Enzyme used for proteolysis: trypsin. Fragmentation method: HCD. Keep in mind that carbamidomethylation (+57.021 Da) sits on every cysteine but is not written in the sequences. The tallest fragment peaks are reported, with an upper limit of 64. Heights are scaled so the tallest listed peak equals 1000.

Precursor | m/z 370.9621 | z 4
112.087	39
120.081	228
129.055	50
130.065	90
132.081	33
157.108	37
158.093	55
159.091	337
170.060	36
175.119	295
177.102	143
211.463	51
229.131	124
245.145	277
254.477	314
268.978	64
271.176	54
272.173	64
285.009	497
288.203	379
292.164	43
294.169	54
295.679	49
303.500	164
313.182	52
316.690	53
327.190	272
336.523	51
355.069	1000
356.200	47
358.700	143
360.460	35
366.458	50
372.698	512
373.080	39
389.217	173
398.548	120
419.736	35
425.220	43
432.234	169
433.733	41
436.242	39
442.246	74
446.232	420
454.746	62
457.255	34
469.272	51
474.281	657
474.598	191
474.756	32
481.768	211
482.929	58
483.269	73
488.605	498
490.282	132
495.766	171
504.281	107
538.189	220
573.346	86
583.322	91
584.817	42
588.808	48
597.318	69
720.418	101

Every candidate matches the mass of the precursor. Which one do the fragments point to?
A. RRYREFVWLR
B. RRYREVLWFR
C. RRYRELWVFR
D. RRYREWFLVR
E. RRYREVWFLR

Answer: A
The b and y ions that match come to 18 for A, 9 for B, 9 for C, 9 for D and 12 for E.

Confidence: very strong, 99%
Annotated peaks: imm(R-NH3) (112.09), imm(F) (120.08), b2++ (157.11), y1-NH3 (158.09), imm(W) (159.09), y1 (175.12), b4+++ (211.46), y3-NH3++ (229.13), b5+++ (254.48), y2-NH3 (271.18), y2 (288.20), b6+++ (303.50), b4++ (316.69), b7+++ (336.52), precursor-H2O++++ (366.46), b5-NH3++ (372.70), b8+++ (398.55), b9+++ (436.24), y9+++ (442.25), b6-NH3++ (446.23), b6++ (454.75), y3-NH3 (457.26), y3 (474.28), b7-NH3++ (495.77), b7++ (504.28), y4 (573.35), y8++ (584.82), b8-NH3++ (588.81), b8++ (597.32), y5 (720.42)